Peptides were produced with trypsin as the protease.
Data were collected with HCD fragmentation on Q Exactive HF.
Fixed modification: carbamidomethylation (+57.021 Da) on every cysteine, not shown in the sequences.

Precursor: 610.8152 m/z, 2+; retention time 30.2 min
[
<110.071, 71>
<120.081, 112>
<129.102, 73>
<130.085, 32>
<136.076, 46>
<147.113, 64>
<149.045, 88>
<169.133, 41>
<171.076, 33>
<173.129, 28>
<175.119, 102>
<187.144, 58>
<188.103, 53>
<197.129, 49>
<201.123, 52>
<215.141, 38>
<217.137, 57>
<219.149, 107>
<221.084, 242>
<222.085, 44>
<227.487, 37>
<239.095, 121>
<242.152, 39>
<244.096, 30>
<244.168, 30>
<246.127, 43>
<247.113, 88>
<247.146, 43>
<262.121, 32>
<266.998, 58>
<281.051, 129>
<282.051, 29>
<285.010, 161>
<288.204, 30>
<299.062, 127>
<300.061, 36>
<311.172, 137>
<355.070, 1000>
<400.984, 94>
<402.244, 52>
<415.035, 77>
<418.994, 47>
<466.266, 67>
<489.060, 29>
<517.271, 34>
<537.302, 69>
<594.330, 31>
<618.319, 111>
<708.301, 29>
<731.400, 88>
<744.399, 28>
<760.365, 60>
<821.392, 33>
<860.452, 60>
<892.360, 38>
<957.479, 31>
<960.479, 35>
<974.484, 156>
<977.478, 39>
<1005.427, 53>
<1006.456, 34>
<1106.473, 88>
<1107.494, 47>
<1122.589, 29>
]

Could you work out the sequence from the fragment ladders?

Precursor (2+) at m/z 610.8152: neutral mass 1219.616 Da.

y series | from C-terminus | start H2O + H+ (19.018):
y1 175.119: +156.101 = R
y3 402.244: +227.125 = a gap that could be A + R, or L/I + N, or Q + V
y4 517.271: +115.027 = D
y5 618.319: +101.048 = T
y6 731.400: +113.081 = L/I
y7 860.452: +129.052 = E
y8 974.484: +114.032 = N
Going from the last y ion to the whole peptide (MH+): 246.14 = a gap that could be F + V

Together the steps give [246.14]NELTD[227.125]R, with each open stretch written as its mass. Mass does not tell L from I, so L stands for either.

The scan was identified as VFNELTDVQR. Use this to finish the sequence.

VF weighs 246.137, for the gap of 246.14.
VQ weighs 227.127, for the gap of 227.125.
Its calculated mass is 1219.620 Da, and the precursor gives 1219.616.

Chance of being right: 99%
Ions assigned:
175.12  y1
402.24  y3
517.27  y4
618.32  y5
731.40  y6
860.45  y7
974.48  y8
247.15  b2
957.48  y8-NH3
219.15  a2
120.08  Imm-F